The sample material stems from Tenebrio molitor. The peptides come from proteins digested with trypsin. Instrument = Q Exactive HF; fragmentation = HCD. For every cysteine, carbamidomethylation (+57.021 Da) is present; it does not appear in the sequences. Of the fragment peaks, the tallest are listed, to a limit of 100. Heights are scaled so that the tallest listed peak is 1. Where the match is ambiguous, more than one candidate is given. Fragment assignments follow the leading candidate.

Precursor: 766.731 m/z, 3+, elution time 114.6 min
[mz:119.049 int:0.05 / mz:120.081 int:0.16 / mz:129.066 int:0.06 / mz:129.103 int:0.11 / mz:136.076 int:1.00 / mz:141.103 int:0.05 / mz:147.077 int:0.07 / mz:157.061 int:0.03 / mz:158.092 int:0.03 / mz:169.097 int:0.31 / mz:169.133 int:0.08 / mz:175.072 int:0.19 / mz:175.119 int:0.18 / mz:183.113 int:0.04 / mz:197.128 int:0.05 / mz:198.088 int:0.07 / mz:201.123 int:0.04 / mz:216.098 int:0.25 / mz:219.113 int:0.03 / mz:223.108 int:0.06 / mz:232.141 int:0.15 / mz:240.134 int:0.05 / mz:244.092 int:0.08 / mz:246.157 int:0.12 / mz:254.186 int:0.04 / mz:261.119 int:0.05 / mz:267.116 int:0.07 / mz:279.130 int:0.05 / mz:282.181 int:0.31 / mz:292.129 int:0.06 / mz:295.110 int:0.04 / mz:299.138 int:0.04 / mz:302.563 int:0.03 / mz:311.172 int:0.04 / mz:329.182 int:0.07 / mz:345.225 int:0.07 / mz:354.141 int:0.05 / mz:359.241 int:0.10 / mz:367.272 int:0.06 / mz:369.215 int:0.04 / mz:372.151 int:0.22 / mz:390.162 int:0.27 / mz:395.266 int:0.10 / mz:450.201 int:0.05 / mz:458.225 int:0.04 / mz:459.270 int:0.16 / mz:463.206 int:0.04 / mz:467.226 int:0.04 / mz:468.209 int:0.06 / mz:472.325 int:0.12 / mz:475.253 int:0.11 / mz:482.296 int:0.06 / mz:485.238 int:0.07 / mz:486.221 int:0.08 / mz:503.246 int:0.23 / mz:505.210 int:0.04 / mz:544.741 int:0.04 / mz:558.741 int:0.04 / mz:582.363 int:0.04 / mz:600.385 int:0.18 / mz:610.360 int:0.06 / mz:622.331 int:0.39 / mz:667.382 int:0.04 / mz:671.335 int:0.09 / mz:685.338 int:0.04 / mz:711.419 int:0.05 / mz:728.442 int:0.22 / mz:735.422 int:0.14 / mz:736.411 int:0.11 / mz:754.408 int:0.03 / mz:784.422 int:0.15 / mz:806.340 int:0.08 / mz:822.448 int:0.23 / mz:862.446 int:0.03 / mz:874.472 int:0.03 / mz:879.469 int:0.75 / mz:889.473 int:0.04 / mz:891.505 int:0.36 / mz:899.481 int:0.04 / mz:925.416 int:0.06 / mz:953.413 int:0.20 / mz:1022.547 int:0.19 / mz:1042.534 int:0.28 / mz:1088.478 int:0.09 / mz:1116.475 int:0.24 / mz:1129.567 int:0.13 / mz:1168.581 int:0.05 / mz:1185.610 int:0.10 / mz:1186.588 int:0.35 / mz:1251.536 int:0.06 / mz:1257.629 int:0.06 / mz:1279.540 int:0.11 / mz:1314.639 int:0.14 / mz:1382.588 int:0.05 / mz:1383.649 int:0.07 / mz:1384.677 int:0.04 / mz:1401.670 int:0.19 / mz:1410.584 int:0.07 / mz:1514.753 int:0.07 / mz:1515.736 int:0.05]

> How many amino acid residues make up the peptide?
Number of residues: 23.

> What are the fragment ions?
y1: 175.119
y2: 232.141
y3: 345.225
y4: 459.270
y5: 622.331
y6: 735.422
y7: 822.448
y8: 879.469
y9: 1042.534
y10: 1129.567
y11: 1186.588
y12: 1257.629
y13: 1314.639
y14: 1401.670
y15: 1514.753
b2: 175.072
b4: 390.162
b5: 503.246
b7: 671.335
b8: 784.422
y1-NH3: 158.092
y8-NH3: 862.446
y11-H2O: 1168.581
y18-H2O^2: 889.473
b2-H2O: 157.061
b3-H2O: 244.092
b4-H2O: 372.151
b5-H2O: 485.238
b5-NH3: 486.221
a2: 147.077
a5: 475.253
internal GA: 129.066
internal PA-CO: 141.103
internal PA: 169.097
internal LS-H2O: 183.113
internal SQ-H2O: 198.088
internal LS: 201.123
internal SQ: 216.098
internal IPA: 282.181
internal SQI-H2O: 311.172
internal SQI: 329.182
internal IPAI: 395.266
internal PAILS: 482.296
imm. Y: 136.076

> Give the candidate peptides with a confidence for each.
- SSSQIPAILSGAGSYGSLYNLGR (confidence 0.99)

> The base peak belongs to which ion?
Ion: imm. Y. m/z: 136.076. Corresponds to the immonium ion of tyrosine.